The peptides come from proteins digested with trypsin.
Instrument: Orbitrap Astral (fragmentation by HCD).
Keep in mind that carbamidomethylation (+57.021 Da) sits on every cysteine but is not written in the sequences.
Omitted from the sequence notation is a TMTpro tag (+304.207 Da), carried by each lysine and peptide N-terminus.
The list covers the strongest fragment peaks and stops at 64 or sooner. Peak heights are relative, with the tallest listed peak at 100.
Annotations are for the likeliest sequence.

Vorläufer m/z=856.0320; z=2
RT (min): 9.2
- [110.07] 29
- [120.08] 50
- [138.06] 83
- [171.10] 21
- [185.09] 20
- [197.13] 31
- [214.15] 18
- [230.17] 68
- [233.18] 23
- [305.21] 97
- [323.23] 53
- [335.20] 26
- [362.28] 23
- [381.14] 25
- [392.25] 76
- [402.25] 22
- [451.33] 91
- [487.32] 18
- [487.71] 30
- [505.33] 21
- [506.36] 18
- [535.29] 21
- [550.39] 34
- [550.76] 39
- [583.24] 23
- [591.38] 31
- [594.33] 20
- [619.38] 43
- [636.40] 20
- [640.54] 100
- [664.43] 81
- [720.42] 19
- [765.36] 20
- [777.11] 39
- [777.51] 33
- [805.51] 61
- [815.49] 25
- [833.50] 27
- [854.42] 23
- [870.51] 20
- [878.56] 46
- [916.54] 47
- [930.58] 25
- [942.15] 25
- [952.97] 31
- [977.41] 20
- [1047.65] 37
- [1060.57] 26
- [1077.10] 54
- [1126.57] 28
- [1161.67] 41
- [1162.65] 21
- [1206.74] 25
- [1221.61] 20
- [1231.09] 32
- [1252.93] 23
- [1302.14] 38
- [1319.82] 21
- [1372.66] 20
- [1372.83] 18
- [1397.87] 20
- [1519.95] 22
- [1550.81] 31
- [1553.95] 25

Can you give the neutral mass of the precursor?
It is 1710.049 Da, since (m/z − 1.00728) × 2 gives that value.

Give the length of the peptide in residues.
It contains 10 residues.

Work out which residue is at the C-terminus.
Lysine, K.

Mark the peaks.
305.21	cleaved tag
392.25	b1
451.33	y1
487.32	b2-H2O
505.33	b2
550.39	y2
591.38	a3
619.38	b3
664.43	y3
720.42	b4
777.51	y4
805.51	a5
815.49	b5-H2O
833.50	b5
878.56	y5
916.54	b6-H2O
1047.65	b7
1161.67	b8
1206.74	y8
1319.82	y9

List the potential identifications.
SLNTLTLNVK 99%

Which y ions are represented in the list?
y1, y2, y3, y4, y5, y8 and y9.